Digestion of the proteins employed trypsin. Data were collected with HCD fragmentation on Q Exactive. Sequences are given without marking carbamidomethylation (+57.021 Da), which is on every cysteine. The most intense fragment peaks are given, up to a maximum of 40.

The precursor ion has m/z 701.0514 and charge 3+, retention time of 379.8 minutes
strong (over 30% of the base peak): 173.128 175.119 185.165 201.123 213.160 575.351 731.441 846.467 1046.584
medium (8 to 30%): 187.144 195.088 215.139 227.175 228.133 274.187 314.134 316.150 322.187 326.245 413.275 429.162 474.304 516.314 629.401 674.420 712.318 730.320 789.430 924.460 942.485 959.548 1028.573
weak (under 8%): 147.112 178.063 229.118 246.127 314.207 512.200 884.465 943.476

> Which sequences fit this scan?
#1 VIISPTDDTISIDGVTSLVR (confident, 99%)

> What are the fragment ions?
IS-CO internal 173.13, y1 175.12, a2 185.17, TI-CO internal 187.14, IS internal 201.12, b2 213.16, TI internal 215.14, II internal 227.18, ID internal 229.12, y2 274.19, PTD internal 314.13, IIS internal 314.21, SID internal 316.15, b3 326.25, b4 413.28, PTDD internal 429.16, y4 474.30, y5 575.35, y6 674.42, y7 731.44, y8 846.47, b9-H2O 924.46, b9 942.49, y9 959.55, y10-H2O 1028.57, y10 1046.58

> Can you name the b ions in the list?
b2, b3, b4 and b9.